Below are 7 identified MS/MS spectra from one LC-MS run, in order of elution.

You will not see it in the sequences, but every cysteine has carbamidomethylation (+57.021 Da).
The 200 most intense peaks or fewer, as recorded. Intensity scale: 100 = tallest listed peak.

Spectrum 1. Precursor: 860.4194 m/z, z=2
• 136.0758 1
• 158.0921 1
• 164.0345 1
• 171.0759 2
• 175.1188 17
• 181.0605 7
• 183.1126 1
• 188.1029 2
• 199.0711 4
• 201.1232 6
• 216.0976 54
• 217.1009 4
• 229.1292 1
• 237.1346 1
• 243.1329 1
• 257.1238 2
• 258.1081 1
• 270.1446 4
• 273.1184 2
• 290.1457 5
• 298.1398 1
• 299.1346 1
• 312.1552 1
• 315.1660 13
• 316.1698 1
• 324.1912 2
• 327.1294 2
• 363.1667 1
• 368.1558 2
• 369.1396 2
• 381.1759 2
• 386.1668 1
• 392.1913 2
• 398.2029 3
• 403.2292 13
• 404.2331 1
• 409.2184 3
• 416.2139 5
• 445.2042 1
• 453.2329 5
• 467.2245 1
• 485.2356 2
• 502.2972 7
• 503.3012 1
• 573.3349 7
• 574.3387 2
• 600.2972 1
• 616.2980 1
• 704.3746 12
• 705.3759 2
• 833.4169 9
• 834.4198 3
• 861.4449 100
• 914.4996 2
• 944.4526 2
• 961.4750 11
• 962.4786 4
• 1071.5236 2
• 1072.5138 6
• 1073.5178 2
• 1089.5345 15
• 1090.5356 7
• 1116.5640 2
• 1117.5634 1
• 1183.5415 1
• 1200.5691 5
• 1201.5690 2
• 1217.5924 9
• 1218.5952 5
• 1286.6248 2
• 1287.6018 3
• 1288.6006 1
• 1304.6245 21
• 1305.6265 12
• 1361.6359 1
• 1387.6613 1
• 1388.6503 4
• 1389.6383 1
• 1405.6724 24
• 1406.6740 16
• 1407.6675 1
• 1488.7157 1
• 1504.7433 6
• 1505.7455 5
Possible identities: {"SQVTSQQQEMAVLDR": 0.99}
Chemical formula: C69H118N22O27S
Share of listed intensity explained: 70%
Bonds covered: 13 of 14
Annotated peaks:
| m/z | ion |
|---|---|
| 216.10 | b2 |
| 1405.67 | y12 |
| 1304.62 | y11 |
| 175.12 | y1 |
| 1406.67 | y12 M+1 |
| 1089.53 | y9 |
| 315.17 | b3 |
| 403.23 | y3 |
| 1305.63 | y11 M+1 |
| 704.37 | y6 |
| 961.48 | y8 |
| 1217.59 | y10 |
| 833.42 | y7 |
| 1090.54 | y9 M+1 |
| 502.30 | y4 |
| 573.33 | y5 |
| 201.12 | internal-VT |
| 1504.74 | y13 |
| 1072.51 | y9-NH3 |
| 290.15 | y2 |
| 416.21 | b4 |
| 1218.60 | y10 M+1 |
| 1200.57 | y10-NH3 |
| 1505.75 | y13 M+1 |
| 962.48 | y8 M+1 |
| 199.07 | b2-NH3 |
| 1388.65 | y12-NH3 |
| 217.10 | b2 M+1 |
| 398.20 | b4-H2O |
| 834.42 | y7 M+1 |
| 1287.60 | y11-NH3 |
| 1071.52 | y9-H2O |
| 705.38 | y6 M+1 |
| 574.34 | y5 M+1 |
| 257.12 | internal-QQ |
| 1201.57 | y10-NH3 M+1 |
| 485.24 | b5-H2O |
| 188.10 | a2 |
| 1073.52 | y9-NH3 M+1 |
| 944.45 | y8-NH3 |
| 273.12 | y2-NH3 |
| 1286.62 | y11-H2O |
| 368.16 | internal-QQE-H2O |
| 404.23 | y3 M+1 |
| 158.09 | y1-NH3 |
| 1387.66 | y12-H2O |
| 1288.60 | y11-NH3 M+1 |
| 1407.67 | y12 M+2 |
| 258.11 | internal-QE |
| 503.30 | y4 M+1 |
| 298.14 | b3-NH3 |
| 386.17 | internal-QQE |
| 316.17 | b3 M+1 |
| 600.30 | y10-H2O(2+) |
| 183.11 | internal-VT-H2O |
| 445.20 | internal-TSQQ |
| 229.13 | internal-QQ-CO |

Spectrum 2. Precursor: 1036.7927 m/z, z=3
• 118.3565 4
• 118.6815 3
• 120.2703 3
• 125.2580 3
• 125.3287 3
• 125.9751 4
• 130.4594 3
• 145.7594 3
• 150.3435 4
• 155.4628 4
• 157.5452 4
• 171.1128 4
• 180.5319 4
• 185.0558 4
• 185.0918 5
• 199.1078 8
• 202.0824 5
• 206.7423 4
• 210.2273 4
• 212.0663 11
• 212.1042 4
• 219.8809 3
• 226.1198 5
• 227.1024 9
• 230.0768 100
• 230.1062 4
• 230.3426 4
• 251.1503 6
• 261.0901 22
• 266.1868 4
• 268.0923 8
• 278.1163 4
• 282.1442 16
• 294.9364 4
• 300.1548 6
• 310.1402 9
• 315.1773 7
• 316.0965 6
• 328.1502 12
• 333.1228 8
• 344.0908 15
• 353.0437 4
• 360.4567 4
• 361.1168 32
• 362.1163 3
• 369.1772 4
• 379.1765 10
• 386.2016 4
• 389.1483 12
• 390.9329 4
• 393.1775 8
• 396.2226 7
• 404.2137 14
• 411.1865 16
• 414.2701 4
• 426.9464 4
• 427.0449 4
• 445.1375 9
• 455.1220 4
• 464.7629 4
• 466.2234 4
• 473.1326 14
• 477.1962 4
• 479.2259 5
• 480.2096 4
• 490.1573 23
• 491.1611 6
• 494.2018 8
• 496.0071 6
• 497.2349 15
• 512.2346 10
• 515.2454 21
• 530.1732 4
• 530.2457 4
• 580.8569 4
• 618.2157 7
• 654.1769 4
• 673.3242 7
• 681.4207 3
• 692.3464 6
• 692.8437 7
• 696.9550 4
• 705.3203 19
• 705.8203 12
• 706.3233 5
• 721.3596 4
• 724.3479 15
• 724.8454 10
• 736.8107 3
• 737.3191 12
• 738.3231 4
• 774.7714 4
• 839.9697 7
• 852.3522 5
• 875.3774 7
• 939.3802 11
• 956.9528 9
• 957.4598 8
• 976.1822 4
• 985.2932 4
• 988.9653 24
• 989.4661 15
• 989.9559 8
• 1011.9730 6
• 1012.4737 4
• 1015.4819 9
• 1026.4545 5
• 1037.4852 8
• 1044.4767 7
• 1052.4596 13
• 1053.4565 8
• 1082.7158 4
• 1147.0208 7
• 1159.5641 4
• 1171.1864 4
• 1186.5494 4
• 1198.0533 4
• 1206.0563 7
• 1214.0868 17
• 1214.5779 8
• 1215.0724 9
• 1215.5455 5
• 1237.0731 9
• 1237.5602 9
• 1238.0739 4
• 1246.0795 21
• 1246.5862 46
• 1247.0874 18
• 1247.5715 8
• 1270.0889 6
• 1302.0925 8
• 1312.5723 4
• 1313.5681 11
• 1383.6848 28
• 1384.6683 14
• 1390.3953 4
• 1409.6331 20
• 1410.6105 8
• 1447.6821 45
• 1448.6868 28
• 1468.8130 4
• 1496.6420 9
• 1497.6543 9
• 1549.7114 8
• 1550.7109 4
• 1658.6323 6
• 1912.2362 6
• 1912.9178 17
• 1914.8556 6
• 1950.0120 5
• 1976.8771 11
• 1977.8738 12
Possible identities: {"DNMEQPTTSQPETTTPQGLLSDKDDM[Oxidation]GR": 0.90}
Chemical formula: C124H202N36O53S2
Share of listed intensity explained: 54%
Bonds covered: 13 of 27
Annotated peaks:
| m/z | ion |
|---|---|
| 230.08 | b2 |
| 1246.59 | y23(2+) M+1 |
| 1447.68 | y13 |
| 361.12 | b3 |
| 1448.69 | y13 M+1 |
| 1383.68 | y13-CH4SO |
| 988.97 | y18(2+) |
| 490.16 | b4 |
| 515.25 | internal-PTTSQ |
| 1246.08 | y23(2+) |
| 1247.09 | y23(2+) M+2 |
| 1912.92 | y18-CH4SO |
| 1214.09 | y23-CH4SO(2+) |
| 282.14 | internal-PTT-H2O |
| 724.35 | y13(2+) |
| 344.09 | b3-NH3 |
| 989.47 | y18(2+) M+1 |
| 473.13 | b4-NH3 |
| 1052.46 | y9 |
| 389.15 | internal-MEQ |
| 737.32 | y6 |
| 328.15 | internal-PET |
| 939.38 | y8 |
| 212.07 | b2-H2O |
| 379.18 | y3 |
| 724.85 | y13(2+) M+1 |
| 1215.07 | y23-CH4SO(2+) M+2 |
| 1237.07 | y23-H2O(2+) |
| 310.14 | internal-PET-H2O |
| 494.20 | y4 |
| 1214.58 | y23-CH4SO(2+) M+1 |
| 333.12 | a3 |
| 1053.46 | y9 M+1 |
| 673.32 | y6-CH4SO |
| 315.18 | y3-CH4SO |
| 1044.48 | y19-NH3(2+) |
| 618.22 | b5 |
| 396.22 | internal-PQGL |
| 1147.02 | y21(2+) |
| 875.38 | y8-CH4SO |
| 692.84 | y13-CH4SO(2+) M+1 |
| 491.16 | b4 M+1 |
| 692.35 | y13-CH4SO(2+) |
| 300.15 | internal-PTT |
| 852.35 | y7 |
| 202.08 | a2 |
| 738.32 | y6 M+1 |
| 530.25 | internal-PETTT |
| 362.12 | b3 M+1 |

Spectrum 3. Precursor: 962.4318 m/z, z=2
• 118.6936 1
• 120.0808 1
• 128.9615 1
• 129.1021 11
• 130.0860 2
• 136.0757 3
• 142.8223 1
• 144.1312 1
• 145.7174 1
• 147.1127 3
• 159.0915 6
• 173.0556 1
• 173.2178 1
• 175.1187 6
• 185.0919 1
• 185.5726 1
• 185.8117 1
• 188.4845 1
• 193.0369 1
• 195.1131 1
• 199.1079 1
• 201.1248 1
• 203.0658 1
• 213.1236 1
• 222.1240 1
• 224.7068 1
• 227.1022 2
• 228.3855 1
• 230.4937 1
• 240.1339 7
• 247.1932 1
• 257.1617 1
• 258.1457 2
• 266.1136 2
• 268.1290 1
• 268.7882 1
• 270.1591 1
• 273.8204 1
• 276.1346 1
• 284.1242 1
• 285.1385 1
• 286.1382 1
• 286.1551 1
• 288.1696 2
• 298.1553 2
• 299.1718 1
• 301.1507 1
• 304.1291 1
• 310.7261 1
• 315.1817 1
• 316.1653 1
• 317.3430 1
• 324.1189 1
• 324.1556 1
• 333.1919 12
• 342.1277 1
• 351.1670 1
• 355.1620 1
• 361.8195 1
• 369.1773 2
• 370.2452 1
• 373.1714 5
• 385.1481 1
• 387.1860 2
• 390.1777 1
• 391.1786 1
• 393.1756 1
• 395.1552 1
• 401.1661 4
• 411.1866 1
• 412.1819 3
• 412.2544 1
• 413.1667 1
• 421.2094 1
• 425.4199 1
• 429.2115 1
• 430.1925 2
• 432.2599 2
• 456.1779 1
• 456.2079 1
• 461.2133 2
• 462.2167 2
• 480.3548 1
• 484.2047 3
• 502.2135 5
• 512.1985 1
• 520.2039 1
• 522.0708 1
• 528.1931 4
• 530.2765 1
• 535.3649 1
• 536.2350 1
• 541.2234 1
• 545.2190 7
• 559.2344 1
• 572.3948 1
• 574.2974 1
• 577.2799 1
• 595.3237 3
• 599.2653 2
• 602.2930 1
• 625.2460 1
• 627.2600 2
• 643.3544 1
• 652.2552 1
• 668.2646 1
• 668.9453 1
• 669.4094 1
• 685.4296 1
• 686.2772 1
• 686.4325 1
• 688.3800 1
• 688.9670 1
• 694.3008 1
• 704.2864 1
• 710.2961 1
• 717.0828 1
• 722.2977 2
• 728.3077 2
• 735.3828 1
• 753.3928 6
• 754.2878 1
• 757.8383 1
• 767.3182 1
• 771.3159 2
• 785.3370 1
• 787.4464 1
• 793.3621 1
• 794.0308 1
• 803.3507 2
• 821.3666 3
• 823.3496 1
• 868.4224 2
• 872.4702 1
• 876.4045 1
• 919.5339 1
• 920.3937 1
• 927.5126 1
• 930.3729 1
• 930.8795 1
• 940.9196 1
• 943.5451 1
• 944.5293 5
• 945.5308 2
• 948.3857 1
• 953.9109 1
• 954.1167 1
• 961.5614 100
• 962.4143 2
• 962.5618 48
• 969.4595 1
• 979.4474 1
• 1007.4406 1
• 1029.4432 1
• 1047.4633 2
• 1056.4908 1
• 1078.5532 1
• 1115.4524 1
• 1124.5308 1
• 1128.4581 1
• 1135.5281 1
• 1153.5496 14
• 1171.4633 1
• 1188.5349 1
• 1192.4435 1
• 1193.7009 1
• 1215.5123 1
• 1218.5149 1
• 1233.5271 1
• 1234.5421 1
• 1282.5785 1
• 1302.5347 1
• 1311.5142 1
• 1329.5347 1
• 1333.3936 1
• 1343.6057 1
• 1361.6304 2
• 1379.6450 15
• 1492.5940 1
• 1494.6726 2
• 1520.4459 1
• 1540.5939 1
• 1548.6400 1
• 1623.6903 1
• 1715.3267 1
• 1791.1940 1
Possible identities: {"[Carbamyl]-EKEDPEPSTDGTYVWK": 0.99}
Chemical formula: C84H122N20O32
Share of listed intensity explained: 36%
Bonds covered: 14 of 15
Annotated peaks:
| m/z | ion |
|---|---|
| 1379.65 | y12 |
| 1153.55 | y10 |
| 333.19 | y2 |
| 129.10 | y1-H2O |
| 545.22 | b4 |
| 240.13 | internal-KE-H2O |
| 753.39 | y6 |
| 159.09 | immonium W |
| 373.17 | internal-KED |
| 528.19 | b4-NH3 |
| 401.17 | internal-PSTD |
| 136.08 | immonium Y |
| 147.11 | y1 |
| 595.32 | y4 |
| 412.18 | b3-H2O |
| 130.09 | y1-NH3 |
| 430.19 | b3 |
| 432.26 | y3 |
| 868.42 | y7 |
| 771.32 | b6 |
| 627.26 | internal-PEPSTD |
| 1494.67 | y13 |
| 258.15 | internal-KE |
| 1361.63 | y12-H2O |
| 227.10 | internal-PE |
| 803.35 | y14-H2O(2+) |
| 1135.53 | y10-H2O |
| 1282.58 | y11 |
| 754.29 | b6-NH3 |
| 969.46 | y8 |
| 413.17 | b3-NH3 |
| 355.16 | internal-KED-H2O |
| 268.13 | internal-PST-H2O |
| 199.11 | internal-PE-CO |
| 316.17 | y2-NH3 |
| 876.40 | y15(2+) |
| 315.18 | y2-H2O |
| 1056.49 | y9 |
| 559.23 | internal-PSTDGT |
| 301.15 | b2 |
| 953.91 | precursor-NH3(2+) |
| 185.09 | internal-PS |
| 421.21 | internal-GTYV |
| 735.38 | y6-H2O |
| 1171.46 | b10 |
| 173.06 | b1 |
| 1329.53 | b12 |
| 1492.59 | b13 |
| 411.19 | internal-PEPS |
| 577.28 | y10(2+) |
| 625.25 | b5-NH3 |
| 342.13 | internal-EDP |
| 324.12 | internal-EDP-H2O |
| 286.14 | internal-PST |
| 284.12 | b2-NH3 |
| 324.16 | internal-PEP |
| 286.16 | internal-VW |

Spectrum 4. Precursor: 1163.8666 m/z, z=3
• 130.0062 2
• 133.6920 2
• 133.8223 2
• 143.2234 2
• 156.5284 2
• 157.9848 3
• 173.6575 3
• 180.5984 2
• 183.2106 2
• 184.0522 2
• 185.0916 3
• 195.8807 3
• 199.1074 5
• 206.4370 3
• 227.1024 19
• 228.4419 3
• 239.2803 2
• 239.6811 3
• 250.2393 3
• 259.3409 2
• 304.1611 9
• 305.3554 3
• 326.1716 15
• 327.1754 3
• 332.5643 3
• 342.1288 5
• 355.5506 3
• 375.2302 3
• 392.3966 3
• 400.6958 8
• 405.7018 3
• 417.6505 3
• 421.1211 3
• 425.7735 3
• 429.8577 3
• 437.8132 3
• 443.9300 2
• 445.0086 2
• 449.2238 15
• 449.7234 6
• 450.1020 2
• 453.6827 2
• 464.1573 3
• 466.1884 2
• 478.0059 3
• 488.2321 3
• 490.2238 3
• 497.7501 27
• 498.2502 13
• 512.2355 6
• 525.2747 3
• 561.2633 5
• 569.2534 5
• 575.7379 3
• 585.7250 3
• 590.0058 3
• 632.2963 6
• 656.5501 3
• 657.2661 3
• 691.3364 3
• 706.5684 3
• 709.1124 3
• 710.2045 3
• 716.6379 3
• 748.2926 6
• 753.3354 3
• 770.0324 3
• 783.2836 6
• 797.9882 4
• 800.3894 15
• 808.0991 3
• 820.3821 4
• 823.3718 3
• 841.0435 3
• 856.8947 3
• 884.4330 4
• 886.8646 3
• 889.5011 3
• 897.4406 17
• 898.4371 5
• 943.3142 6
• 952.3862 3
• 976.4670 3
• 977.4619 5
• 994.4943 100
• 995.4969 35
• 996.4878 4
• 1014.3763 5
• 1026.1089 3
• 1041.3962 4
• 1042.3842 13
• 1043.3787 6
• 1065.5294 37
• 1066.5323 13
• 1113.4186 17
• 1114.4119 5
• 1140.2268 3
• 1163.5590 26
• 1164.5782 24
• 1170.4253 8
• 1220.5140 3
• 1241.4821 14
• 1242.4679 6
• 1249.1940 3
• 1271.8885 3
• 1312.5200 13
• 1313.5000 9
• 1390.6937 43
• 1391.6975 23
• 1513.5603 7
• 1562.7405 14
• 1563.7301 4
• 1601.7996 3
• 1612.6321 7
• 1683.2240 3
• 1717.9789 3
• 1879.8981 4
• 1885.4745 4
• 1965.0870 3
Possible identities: {"AEDGGHDTCVAGAAGSGVTTLGDPEVAPPPAAAGEER": 0.90}
Chemical formula: C143H225N43O57S
Share of listed intensity explained: 63%
Bonds covered: 17 of 36
Annotated peaks:
| m/z | ion |
|---|---|
| 994.49 | y10 |
| 1390.69 | y14 |
| 1065.53 | y11 |
| 995.50 | y10 M+1 |
| 497.75 | y10(2+) |
| 1391.70 | y14 M+1 |
| 227.10 | internal-PE |
| 1113.42 | b11 |
| 897.44 | y9 |
| 449.22 | y9(2+) |
| 800.39 | y8 |
| 326.17 | internal-PEV |
| 1241.48 | b13 |
| 1562.74 | y16 |
| 1312.52 | b14 |
| 1042.38 | b10 |
| 1066.53 | y11 M+1 |
| 498.25 | y10(2+) M+1 |
| 304.16 | y2 |
| 400.70 | y8(2+) |
| 783.28 | b8 |
| 449.72 | y9(2+) M+1 |
| 632.30 | y6 |
| 943.31 | b9 |
| 748.29 | b17-H2O(2+) |
| 1043.38 | b10 M+1 |
| 342.13 | internal-DPE |
| 898.44 | y9 M+1 |
| 199.11 | internal-PE-CO |
| 977.46 | y10-NH3 |
| 561.26 | y5 |
| 327.18 | internal-PEV M+1 |
| 585.73 | b12(2+) |
| 490.22 | y4 |

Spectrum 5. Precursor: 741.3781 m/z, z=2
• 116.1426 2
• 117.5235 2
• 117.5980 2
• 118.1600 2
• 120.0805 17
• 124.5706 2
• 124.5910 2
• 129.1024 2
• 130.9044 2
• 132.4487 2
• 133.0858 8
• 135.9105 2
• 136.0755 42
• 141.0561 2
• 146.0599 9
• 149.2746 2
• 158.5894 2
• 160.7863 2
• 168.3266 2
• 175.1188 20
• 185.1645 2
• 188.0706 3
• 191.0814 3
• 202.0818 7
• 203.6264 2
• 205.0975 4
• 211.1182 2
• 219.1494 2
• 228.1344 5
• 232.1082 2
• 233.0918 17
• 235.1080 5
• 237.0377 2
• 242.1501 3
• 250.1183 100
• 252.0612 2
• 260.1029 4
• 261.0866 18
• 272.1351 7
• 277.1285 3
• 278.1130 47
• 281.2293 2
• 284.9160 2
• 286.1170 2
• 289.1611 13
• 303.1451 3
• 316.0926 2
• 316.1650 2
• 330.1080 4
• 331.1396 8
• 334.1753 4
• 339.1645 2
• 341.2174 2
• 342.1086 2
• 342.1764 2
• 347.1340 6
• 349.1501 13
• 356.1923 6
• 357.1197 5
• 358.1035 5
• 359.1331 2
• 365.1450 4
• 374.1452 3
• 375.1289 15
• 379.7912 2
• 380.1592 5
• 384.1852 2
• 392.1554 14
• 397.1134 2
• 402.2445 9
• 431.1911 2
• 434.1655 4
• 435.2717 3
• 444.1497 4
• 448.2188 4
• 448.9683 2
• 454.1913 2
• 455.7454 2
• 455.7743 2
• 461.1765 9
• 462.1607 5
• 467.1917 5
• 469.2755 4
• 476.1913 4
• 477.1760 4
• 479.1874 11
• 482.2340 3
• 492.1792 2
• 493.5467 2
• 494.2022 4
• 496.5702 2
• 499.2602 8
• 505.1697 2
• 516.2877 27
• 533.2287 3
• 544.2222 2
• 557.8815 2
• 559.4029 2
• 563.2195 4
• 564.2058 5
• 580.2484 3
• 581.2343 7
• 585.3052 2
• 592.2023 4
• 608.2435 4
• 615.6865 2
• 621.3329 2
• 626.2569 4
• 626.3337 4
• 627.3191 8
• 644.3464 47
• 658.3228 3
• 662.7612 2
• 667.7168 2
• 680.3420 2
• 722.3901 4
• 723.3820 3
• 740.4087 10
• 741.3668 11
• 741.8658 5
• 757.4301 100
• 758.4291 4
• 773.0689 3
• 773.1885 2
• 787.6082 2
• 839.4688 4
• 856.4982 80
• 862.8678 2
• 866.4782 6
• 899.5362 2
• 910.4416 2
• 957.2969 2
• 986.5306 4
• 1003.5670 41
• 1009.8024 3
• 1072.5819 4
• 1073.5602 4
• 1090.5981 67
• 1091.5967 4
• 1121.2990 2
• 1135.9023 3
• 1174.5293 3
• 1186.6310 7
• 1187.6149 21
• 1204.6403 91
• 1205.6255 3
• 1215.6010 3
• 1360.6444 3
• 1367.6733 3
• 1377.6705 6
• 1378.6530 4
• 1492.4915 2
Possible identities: {"NYNSFVLQNLNR": 0.99}
Chemical formula: C65H100N20O20
Share of listed intensity explained: 74%
Bonds covered: 10 of 11
Annotated peaks:
| m/z | ion |
|---|---|
| 250.12 | a2 |
| 757.43 | y6 |
| 1204.64 | y10 |
| 856.50 | y7 |
| 1090.60 | y9 |
| 644.35 | y5 |
| 278.11 | b2 |
| 136.08 | immonium Y |
| 1003.57 | y8 |
| 516.29 | y4 |
| 1187.61 | y10-NH3 |
| 175.12 | y1 |
| 261.09 | b2-NH3 |
| 120.08 | immonium F |
| 375.13 | b3-NH3 |
| 392.16 | b3 |
| 289.16 | y2 |
| 349.15 | internal-NSF |
| 479.19 | b4 |
| 402.24 | y3 |
| 461.18 | b4-H2O |
| 499.26 | y4-NH3 |
| 331.14 | internal-NSF-H2O |
| 627.32 | y5-NH3 |
| 202.08 | internal-NS |
| 1186.63 | y10-H2O |
| 272.14 | y2-NH3 |
| 347.13 | internal-YNS-H2O |
| 356.19 | internal-LQN |
| 235.11 | internal-SF |
| 462.16 | b4-NH3 |
| 228.13 | internal-NL |
| 986.53 | y8-NH3 |
| 626.26 | b5 |
| 1072.58 | y9-H2O |
| 758.43 | y6 M+1 |
| 1091.60 | y9 M+1 |
| 334.18 | internal-SFV |
| 260.10 | b2-H2O |
| 365.15 | internal-YNS |
| 448.22 | internal-NSFV |
| 469.28 | internal-LQNL |
| 839.47 | y7-NH3 |
| 608.24 | b5-H2O |
| 374.15 | b3-H2O |
| 242.15 | internal-LQ |
| 316.17 | internal-SFV-H2O |
| 342.18 | internal-NLN |
| 341.22 | internal-VLQ |

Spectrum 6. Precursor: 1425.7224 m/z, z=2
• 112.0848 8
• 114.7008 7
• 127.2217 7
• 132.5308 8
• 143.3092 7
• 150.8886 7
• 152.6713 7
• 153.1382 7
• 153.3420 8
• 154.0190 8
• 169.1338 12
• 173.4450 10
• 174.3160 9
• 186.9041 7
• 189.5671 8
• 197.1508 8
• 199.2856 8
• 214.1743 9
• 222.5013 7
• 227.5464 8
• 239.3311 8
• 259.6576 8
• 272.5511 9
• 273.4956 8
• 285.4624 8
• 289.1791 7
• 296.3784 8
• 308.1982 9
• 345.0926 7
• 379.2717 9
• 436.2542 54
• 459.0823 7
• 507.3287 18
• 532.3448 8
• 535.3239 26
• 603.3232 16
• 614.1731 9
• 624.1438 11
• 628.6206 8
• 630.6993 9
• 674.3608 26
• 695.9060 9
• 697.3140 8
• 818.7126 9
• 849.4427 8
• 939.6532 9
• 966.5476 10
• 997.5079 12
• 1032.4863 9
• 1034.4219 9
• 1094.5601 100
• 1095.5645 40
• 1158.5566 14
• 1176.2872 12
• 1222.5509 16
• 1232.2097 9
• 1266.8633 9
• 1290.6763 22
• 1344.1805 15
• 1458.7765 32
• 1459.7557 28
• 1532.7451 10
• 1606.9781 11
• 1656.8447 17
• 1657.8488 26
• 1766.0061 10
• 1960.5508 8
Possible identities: {"VPPLQPM[Oxidation]GPTCPTPAPVPPPEAPSPFR": 0.90}
Chemical formula: C130H200N32O36S2
Share of listed intensity explained: 43%
Bonds covered: 7 of 26
Annotated peaks:
| m/z | ion |
|---|---|
| 1094.56 | y10 |
| 436.25 | internal-PPLQ |
| 1095.56 | y10 M+1 |
| 1458.78 | y14 |
| 674.36 | y6 |
| 535.32 | b5 |
| 1290.68 | y12 |
| 507.33 | a5 |
| 603.32 | y5 |
| 1158.56 | y22(2+) |
| 169.13 | a2 |
| 997.51 | y9 |
| 308.20 | internal-PPL |

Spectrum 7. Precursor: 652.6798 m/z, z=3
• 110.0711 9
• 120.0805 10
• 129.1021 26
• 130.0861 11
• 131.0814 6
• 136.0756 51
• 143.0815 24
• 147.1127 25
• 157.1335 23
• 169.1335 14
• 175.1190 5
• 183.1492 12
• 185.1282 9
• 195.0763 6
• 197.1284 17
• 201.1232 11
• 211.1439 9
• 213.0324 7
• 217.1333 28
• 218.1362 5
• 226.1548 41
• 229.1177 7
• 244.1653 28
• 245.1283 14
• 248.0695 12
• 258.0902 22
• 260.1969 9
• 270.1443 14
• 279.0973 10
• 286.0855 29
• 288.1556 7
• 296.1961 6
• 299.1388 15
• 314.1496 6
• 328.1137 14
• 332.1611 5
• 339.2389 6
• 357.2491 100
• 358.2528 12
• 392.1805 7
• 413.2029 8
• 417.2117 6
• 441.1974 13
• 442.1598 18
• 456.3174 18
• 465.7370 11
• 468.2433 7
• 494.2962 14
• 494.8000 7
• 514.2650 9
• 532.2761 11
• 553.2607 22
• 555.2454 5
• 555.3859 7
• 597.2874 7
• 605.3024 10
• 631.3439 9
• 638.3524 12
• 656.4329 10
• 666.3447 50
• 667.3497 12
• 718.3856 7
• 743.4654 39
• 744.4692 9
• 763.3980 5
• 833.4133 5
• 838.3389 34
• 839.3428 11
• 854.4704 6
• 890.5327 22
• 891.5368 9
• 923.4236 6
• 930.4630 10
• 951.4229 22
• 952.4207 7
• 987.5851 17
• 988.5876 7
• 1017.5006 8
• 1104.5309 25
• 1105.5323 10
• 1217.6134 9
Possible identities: {"[Acetyl]-TCPKPDDLPFSTVVPLK": 0.90}
Chemical formula: C89H142N20O27S
Share of listed intensity explained: 52%
Bonds covered: 9 of 16
Annotated peaks:
| m/z | ion |
|---|---|
| 357.25 | y3 |
| 666.34 | internal-PKPDDL |
| 743.47 | y7 |
| 838.34 | b7-H2O |
| 286.09 | b2-H2O |
| 129.10 | y1-H2O |
| 147.11 | y1 |
| 890.53 | y8 |
| 951.42 | b8-H2O |
| 553.26 | internal-PKPDD |
| 456.32 | y4 |
| 987.59 | y9 |
| 328.11 | internal-PDD |
| 494.30 | y9(2+) |
| 270.14 | internal-STV-H2O |
| 441.20 | internal-PDDL |
| 667.35 | internal-PKPDDL M+1 |
| 358.25 | y3 M+1 |
| 532.28 | internal-PFSTV |
| 839.34 | b7-H2O M+1 |
| 130.09 | y1-NH3 |
| 656.43 | y6 |
| 120.08 | immonium F |
| 260.20 | y2 |
| 891.54 | y8 M+1 |
| 631.34 | internal-PFSTVV |
| 744.47 | y7 M+1 |
| 555.39 | y5 |
| 988.59 | y9 M+1 |
| 952.42 | b8-H2O M+1 |
| 288.16 | internal-STV |
| 494.80 | y9(2+) M+1 |
| 296.20 | internal-VVP |
| 339.24 | y3-H2O |
| 314.15 | internal-PFS-H2O |
| 332.16 | internal-PFS |

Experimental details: Sampled organism(s): Homo sapiens. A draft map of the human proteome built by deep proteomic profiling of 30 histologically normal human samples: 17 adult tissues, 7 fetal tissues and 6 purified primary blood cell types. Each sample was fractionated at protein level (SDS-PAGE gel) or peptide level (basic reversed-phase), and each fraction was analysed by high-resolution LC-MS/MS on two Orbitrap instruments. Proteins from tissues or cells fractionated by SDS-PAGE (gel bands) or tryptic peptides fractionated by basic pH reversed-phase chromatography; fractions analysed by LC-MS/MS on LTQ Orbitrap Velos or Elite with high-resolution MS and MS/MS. Sample conditions: clinical group: histologically normal; time: adult; material: testis; extract: basic reversed-phase peptide fractionation; method: basic reversed-phase fractionation, LTQ Orbitrap Elite; fraction: 20. Digest: trypsin. Peptide fragmentation: HCD.